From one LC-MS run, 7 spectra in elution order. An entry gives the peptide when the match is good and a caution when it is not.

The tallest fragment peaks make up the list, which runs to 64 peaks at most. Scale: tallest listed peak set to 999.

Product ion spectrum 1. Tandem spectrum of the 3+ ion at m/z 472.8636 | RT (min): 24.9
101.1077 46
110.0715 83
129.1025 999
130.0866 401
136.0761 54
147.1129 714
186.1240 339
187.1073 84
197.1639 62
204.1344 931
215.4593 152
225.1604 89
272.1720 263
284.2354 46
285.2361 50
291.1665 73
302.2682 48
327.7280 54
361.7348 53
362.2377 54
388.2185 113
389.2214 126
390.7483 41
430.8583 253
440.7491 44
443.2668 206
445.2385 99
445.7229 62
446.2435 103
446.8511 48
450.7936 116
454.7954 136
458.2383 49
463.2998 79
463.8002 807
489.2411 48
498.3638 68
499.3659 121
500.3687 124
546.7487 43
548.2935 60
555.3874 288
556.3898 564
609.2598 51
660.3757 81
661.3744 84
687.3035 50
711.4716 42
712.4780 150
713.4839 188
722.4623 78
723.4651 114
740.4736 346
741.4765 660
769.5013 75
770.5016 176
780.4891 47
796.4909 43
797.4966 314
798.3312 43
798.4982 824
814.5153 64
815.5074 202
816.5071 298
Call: unidentified

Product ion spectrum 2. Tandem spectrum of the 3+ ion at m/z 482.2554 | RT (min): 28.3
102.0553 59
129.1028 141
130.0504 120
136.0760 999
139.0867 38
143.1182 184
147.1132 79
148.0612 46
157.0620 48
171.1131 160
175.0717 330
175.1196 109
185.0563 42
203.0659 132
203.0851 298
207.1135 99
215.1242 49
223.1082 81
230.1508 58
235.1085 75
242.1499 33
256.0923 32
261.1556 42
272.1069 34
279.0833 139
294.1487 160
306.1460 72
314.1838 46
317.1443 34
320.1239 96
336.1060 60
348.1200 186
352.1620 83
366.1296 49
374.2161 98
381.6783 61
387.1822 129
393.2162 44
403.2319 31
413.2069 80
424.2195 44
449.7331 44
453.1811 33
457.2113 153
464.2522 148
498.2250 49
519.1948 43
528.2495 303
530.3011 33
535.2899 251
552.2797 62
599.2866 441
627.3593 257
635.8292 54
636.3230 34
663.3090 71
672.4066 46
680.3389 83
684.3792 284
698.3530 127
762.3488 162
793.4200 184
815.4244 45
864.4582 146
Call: unassigned
A peptide near this m/z would explain some peaks: M(ox)MGPGVAAGR, charge 2, m/z 481.73; its peaks: y1 (175.12), b2 (279.08), b3 (336.11), y4 (374.22), y6 (530.30), y7 (627.36), y8 (684.38), y9 (815.42)

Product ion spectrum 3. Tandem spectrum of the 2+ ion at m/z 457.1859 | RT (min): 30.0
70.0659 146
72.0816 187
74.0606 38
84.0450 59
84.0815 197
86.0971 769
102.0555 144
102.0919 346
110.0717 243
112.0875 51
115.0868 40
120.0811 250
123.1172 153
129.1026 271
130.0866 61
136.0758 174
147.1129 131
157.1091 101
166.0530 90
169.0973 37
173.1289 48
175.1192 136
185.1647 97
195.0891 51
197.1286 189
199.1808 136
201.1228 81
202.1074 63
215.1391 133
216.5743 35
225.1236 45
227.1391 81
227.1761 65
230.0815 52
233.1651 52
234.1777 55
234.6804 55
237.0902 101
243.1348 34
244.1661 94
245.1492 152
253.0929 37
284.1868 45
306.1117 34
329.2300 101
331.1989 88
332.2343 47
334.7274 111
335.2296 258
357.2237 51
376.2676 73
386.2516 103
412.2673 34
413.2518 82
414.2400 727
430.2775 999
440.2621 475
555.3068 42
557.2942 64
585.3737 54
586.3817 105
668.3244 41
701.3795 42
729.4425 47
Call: no confident match

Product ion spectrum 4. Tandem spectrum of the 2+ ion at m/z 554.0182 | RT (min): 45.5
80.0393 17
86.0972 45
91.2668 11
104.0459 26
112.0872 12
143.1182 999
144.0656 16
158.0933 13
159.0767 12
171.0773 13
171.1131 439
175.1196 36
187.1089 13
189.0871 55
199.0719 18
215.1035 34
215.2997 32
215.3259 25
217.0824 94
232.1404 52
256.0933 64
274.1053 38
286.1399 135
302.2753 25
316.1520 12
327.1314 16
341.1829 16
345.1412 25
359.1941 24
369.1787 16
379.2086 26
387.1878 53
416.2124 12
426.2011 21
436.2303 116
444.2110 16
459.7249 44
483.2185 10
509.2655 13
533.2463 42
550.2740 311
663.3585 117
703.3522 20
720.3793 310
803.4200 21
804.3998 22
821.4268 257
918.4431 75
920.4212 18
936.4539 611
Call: unidentified

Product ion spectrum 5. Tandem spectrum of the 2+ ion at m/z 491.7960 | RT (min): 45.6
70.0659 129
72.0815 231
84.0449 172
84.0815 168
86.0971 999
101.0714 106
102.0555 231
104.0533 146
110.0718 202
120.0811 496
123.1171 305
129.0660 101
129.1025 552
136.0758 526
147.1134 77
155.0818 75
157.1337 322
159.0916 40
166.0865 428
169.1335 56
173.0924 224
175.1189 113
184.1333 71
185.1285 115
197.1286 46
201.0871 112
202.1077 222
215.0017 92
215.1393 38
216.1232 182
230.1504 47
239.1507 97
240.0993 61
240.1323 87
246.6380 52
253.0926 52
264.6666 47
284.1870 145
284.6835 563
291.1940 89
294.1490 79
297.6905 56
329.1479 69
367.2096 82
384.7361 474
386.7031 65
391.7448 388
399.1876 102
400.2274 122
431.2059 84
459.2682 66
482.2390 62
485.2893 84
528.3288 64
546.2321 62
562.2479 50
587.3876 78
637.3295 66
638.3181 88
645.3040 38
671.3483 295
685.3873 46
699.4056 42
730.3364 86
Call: no reliable match

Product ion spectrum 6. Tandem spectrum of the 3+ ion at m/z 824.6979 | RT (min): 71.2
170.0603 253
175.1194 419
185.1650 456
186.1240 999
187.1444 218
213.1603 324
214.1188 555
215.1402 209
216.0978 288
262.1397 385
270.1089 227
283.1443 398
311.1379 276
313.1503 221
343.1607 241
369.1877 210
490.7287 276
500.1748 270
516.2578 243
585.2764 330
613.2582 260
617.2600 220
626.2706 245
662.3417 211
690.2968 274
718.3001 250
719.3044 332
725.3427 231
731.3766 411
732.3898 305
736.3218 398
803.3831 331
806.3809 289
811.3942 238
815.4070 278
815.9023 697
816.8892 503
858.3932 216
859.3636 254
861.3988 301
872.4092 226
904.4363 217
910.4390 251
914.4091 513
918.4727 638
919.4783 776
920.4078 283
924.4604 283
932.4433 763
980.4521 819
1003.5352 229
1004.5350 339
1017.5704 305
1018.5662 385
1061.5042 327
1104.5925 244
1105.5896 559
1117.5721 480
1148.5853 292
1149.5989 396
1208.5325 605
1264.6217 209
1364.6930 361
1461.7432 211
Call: unassigned

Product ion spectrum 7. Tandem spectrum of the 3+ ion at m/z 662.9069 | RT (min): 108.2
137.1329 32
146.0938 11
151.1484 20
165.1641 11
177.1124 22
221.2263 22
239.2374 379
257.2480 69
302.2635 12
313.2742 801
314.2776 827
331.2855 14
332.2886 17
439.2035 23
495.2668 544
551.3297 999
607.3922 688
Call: unknown

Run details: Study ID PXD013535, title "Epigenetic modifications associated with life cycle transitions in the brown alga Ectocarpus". Origin (species): Ectocarpus siliculosus. The sample: strain: Ec32; material: histones from isolated nuclei; extract: acid-extracted histones, SDS-PAGE gel band, protease digest. Enzyme used for proteolysis: trypsin. Recorded with HCD fragmentation (instrument: Q Exactive HF-X).